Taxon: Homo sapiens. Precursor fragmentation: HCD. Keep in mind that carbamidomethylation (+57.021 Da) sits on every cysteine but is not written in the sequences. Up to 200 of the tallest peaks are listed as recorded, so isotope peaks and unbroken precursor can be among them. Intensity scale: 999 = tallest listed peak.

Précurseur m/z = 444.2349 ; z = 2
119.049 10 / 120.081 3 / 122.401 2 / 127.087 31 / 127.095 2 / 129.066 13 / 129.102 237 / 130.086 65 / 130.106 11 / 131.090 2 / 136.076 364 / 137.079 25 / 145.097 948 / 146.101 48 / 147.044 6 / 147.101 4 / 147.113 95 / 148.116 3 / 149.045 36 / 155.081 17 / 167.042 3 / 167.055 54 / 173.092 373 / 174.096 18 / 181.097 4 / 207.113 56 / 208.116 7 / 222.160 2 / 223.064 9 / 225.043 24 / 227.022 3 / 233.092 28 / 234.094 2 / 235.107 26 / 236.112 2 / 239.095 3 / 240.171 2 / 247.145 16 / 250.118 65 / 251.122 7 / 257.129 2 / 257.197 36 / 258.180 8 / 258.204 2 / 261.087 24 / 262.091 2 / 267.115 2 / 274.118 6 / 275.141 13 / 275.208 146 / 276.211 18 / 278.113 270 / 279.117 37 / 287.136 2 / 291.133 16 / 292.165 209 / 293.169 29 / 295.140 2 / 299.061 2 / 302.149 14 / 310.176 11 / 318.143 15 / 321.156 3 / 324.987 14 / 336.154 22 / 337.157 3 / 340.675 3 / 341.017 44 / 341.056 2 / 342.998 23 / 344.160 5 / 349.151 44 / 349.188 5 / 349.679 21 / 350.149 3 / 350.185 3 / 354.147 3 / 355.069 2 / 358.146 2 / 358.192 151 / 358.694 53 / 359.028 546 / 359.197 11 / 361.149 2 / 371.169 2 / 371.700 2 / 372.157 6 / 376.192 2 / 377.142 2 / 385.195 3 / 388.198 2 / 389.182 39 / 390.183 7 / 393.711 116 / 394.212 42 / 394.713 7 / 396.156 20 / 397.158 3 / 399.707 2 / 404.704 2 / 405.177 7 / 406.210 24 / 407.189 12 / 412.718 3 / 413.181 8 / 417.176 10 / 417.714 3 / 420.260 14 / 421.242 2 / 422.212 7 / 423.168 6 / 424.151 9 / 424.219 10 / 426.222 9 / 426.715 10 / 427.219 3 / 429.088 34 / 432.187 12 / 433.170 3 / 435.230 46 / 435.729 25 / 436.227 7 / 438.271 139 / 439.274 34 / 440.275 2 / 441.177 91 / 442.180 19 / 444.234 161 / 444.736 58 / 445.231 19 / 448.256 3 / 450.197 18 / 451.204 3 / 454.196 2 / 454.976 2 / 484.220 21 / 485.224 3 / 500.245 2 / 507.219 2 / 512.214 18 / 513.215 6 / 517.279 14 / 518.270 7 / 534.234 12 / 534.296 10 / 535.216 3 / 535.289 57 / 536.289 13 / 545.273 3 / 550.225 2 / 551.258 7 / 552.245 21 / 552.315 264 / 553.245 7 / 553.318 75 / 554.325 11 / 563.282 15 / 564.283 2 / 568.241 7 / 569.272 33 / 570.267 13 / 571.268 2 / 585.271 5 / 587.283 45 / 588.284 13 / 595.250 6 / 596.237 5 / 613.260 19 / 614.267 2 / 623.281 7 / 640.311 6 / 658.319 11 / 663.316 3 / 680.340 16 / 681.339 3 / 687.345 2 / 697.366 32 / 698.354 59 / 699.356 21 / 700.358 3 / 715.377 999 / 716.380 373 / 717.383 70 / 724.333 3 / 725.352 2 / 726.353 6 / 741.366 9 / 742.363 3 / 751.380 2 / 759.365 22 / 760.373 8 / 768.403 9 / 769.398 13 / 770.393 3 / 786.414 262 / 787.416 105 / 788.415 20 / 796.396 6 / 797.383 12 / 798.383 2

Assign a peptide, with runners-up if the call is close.
TAYNYKK (confidence 0.99)

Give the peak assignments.
y5 (715.377) | a2 (145.097) | y5 iso1 (716.380) | b2 (173.092) | imm. Y (136.076) | int(YN) (278.113) | y4 (552.315) | y6 (786.414) | y1-H2O (129.102) | int(YK) (292.165) | p^2 (444.234) | y5^2 (358.192) | y2 (275.208) | y3 (438.271) | y6^2 (393.711) | y6 iso1 (787.416) | y1 (147.113) | int(YNY) (441.177) | y4 iso1 (553.318) | y5 iso2 (717.383) | int(YN-CO) (250.118) | y1-NH3 (130.086) | y5-NH3 (698.354) | p^2 iso1 (444.736) | y4-NH3 (535.289) | int(AY-CO) (207.113) | y5^2 iso1 (358.694) | a2 iso1 (146.101) | p-H2O^2 (435.230) | int(AYN) (349.151) | y6^2 iso1 (394.212) | int(YN) iso1 (279.117) | y2-H2O (257.197) | y3 iso1 (439.274) | int(YNYK) (569.272) | int(YK) iso1 (293.169) | int(AY) (235.107) | p-H2O^2 iso1 (435.729) | imm. Y iso1 (137.079) | int(NYK) (406.210) | b3 (336.154) | y5-NH3 iso1 (699.356) | y5-NH3^2 (349.679) | y6 iso2 (788.415) | int(YNY) iso1 (442.180) | b5 (613.260) | int(AYNY) (512.214) | b2 iso1 (174.096) | y2 iso1 (276.211) | b4 (450.197) | b2-H2O (155.081) | b3-H2O (318.143) | y3-H2O (420.260) | y4-NH3 iso1 (536.289) | b4-H2O (432.187) | y5^2 iso2 (359.197) | y1-H2O iso1 (130.106) | y4 iso2 (554.325) | y2-NH3 (258.180) | p-H2O^2 iso2 (436.227) | int(YN-CO) iso1 (251.122) | int(AY-CO) iso1 (208.116) | y6^2 iso2 (394.713) | b5-H2O (595.250) | int(AYNY) iso1 (513.215) | b5-NH3 (596.237) | b4 iso1 (451.204) | y1 iso1 (148.116) | y5-NH3 iso2 (700.358) | y6-NH3^2 (385.195) | b4-NH3 (433.170) | b6-NH3 (724.333) | b3 iso1 (337.157) | y1-NH3 iso1 (131.090) | b5 iso1 (614.267) | int(AY) iso1 (236.112) | y3 iso2 (440.275) | y3-NH3 (421.242) | y2-H2O iso1 (258.204)

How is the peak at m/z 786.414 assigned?
The peak at m/z 786.414 comes from y6, that is, the last 6 residues (AYNYKK), charge 1+.

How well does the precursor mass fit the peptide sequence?
m/z (calc) = 444.2347; error = +0.4 ppm.